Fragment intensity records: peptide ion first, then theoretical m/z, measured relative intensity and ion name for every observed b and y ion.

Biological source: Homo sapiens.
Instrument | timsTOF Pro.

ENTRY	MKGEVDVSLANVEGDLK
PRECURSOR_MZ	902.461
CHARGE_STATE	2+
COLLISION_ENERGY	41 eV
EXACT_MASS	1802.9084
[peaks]
[446.2068,999] = b4
[545.2752,365] = b5
[561.2878,202] = y5
[660.3021,634] = b6
[660.3563,500] = y6
[759.3705,471] = b7
[774.3992,466] = y7
[845.4363,292] = y8
[846.4026,427] = b8
[959.4866,281] = b9
[1030.5238,455] = b10
[1045.5524,51] = y10
[1144.6208,326] = y11
[1243.6351,51] = b12
[1259.6478,196] = y12
[1544.7261,292] = b15
[1544.7803,427] = y15

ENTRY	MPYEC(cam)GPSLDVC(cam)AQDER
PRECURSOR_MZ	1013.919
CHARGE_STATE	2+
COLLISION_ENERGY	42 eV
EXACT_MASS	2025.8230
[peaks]
[304.1616,810] = y2
[392.1638,915] = b3
[521.2064,620] = b4
[547.2471,579] = y4
[618.2842,862] = y5
[681.2371,999] = b5
[738.2585,683] = b6
[778.3148,925] = y6
[835.3113,946] = b7
[877.3832,641] = y7
[992.4102,652] = y8
[1035.4274,589] = b9
[1150.4543,810] = b10
[1289.5791,463] = y11
[1346.6005,725] = y12

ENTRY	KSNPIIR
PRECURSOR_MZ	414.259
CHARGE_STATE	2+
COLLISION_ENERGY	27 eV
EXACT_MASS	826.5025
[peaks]
[288.2030,634] = y2
[401.2871,378] = y3
[427.2299,58] = b4
[498.3398,999] = y4
[612.3828,916] = y5
[699.4148,679] = y6

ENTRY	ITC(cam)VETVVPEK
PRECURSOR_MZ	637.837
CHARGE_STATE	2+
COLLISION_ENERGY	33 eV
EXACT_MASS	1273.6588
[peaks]
[373.2082,714] = y3
[474.2381,805] = b4
[571.3450,510] = y5
[603.2807,632] = b5
[672.3926,907] = y6
[704.3284,560] = b6
[801.4352,449] = y7
[900.5037,958] = y8
[902.4652,999] = b8
[1161.5820,775] = y10

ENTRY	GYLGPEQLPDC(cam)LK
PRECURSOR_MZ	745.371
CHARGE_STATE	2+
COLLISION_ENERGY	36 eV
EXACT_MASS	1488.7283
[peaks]
[391.1976,525] = b4
[632.3073,604] = y5
[745.3516,374] = b7
[745.3913,618] = y6
[873.4499,992] = y7
[1002.4924,999] = y8
[1099.5452,877] = y9
[1156.5667,489] = y10
[1343.6300,453] = b12

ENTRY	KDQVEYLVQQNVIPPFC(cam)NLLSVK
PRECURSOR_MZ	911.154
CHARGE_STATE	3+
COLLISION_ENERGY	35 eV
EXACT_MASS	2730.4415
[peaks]
[372.1878,840] = b3
[471.2562,599] = b4
[587.8181,999] = y10++
[600.2988,820] = b5
[616.3195,765] = b10++
[673.3409,951] = b11++
[722.8752,489] = b12++
[763.3621,620] = b6
[779.4172,758] = b13++
[814.9451,737] = y14++
[876.4462,875] = b7
[876.4700,152] = b15++
[975.5146,834] = b8
[1077.5762,627] = y9
[1103.5731,407] = b9
[1174.6289,696] = y10
[1287.7130,124] = y11
[1386.7814,351] = y12
[1444.7430,220] = b12
[1557.8271,69] = b13

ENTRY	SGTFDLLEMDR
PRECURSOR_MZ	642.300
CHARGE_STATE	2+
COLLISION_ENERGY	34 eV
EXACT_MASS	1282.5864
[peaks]
[421.1864,385] = y3
[550.2289,716] = y4
[663.3130,999] = y5
[776.3971,391] = y6
[891.4241,662] = y7
[1038.4924,578] = y8
[1196.5616,229] = y10

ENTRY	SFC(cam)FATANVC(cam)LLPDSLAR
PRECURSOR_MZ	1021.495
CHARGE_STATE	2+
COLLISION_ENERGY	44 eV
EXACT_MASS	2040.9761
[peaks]
[246.1561,760] = y2
[395.1384,941] = b3
[542.2068,586] = b4
[613.2439,999] = b5
[658.3519,963] = y6
[771.4359,775] = y7
[785.3287,622] = b7
[899.3716,579] = b8
[998.4400,977] = b9
[1044.5507,485] = y9
[1143.6190,565] = y10
[1158.4707,369] = b10
[1257.6620,456] = y11
[1328.6991,304] = y12
[1500.7839,326] = y14

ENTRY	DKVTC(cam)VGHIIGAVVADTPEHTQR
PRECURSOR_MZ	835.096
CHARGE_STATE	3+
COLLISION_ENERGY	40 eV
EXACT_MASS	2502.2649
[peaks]
[343.1976,500] = b3
[384.1934,713] = y6++
[404.2252,303] = y3
[444.2453,202] = b4
[492.2307,387] = y8++
[505.7580,853] = b9++
[541.2841,471] = y4
[562.3000,320] = b10++
[577.2834,629] = y10++
[590.8108,427] = b11++
[626.3293,443] = b12++
[626.8177,685] = y11++
[675.8635,735] = b13++
[703.3444,662] = b6
[725.3978,488] = b14++
[760.9163,370] = b15++
[767.3795,505] = y6
[868.4272,427] = y7
[868.9536,612] = b17++
[897.4247,881] = b8
[900.9712,483] = y17++
[983.4541,483] = y8
[1010.5088,488] = b9
[1054.4912,471] = y9
[1081.0446,999] = y20++
[1153.5596,382] = y10
[1180.6143,326] = b11
[1252.6281,359] = y11
[1350.7198,342] = b13
[1493.7706,365] = y14

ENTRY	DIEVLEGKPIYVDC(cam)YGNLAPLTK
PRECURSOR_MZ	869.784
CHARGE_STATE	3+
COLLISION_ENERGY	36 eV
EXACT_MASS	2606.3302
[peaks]
[358.1609,342] = b3
[361.2445,229] = y3
[457.2293,459] = b4
[458.2973,999] = y4
[488.7767,48] = y9++
[529.3344,839] = y5
[570.3134,420] = b5
[626.3055,39] = y11++
[629.3399,355] = b11++
[642.4185,294] = y6
[699.3560,376] = b6
[736.3876,467] = b13++
[756.3774,333] = b7
[756.4614,627] = y7
[757.3714,272] = y13++
[813.4829,562] = y8
[884.4724,350] = b8
[926.4453,398] = b16++
[976.5462,380] = y9
[983.4668,372] = b17++
[1019.5193,467] = y18++
[1040.0088,337] = b18++
[1075.5273,234] = b19++
[1076.0614,303] = y19++
[1094.6093,562] = b10
[1125.5956,497] = y20++
[1180.5958,130] = b21++
[1190.1168,303] = y21++
[1251.6038,298] = y11
[1257.6725,117] = b11

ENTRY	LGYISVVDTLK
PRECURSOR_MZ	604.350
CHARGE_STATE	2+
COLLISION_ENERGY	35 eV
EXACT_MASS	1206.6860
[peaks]
[260.1969,448] = y2
[334.1761,448] = b3
[447.2602,453] = b4
[476.2715,999] = y4
[575.3399,535] = y5
[674.4083,502] = y6
[761.4404,748] = y7
[874.5244,660] = y8
[1037.5878,218] = y9
[1094.6093,262] = y10